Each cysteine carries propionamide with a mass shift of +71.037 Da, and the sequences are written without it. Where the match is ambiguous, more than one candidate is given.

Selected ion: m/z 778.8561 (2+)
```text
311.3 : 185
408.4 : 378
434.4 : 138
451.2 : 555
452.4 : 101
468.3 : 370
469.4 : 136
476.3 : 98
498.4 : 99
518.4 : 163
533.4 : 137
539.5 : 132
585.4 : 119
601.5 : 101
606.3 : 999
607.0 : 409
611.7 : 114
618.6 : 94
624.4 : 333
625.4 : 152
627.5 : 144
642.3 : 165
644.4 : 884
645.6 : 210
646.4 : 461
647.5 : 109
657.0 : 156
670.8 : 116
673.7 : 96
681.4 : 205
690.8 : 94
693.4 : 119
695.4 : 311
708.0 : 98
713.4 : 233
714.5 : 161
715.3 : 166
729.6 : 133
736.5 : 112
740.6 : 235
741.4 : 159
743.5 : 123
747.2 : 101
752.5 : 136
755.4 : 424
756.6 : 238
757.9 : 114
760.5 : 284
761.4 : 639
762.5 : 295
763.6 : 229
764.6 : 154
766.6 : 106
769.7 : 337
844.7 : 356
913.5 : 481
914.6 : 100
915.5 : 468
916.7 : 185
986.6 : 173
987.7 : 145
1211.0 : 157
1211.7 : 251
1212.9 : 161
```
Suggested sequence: ESEPQAAAEPAEAKE (prob. 99%)
PTMs: none
Elemental formula: C64H101N17O28
Calculated monoisotopic mass: 1555.7002 Da
Precursor error: -1.6 ppm
Explained intensity: 38%
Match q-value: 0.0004
Protein match: Brain acid soluble protein 1 (BASP1, P80723)
Residues: 39-53
Neutral mass: 1555.698 Da
Cleavage: one end was not made by the enzyme
Stretches of unproven order: E1-E3, P4-Q5, A8-E9, P10-A11, E12-E15
Peak labels: y4 at 476.3; y12^2 at 606.3; b6-18 at 624.4; b6-18 isotope at 625.4; b6 at 642.3; y6 at 644.4; y6 isotope at 645.6; b7-18 at 695.4; b7 at 713.4; prec-18^2 at 769.7; y8 at 844.7; b9 at 913.5; b9 isotope at 914.6; y9 at 915.5; y10 at 986.6; y12 at 1211.7; y12 isotope at 1212.9

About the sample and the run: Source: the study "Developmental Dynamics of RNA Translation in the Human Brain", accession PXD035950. The biological source of the sample is Homo sapiens. Recorded for this sample: material: neurons. Peptides were produced with trypsin as the protease. Instrument: LTQ Orbitrap Velos (fragmentation by CID). The fragment scans are low resolution (about ±0.5 m/z).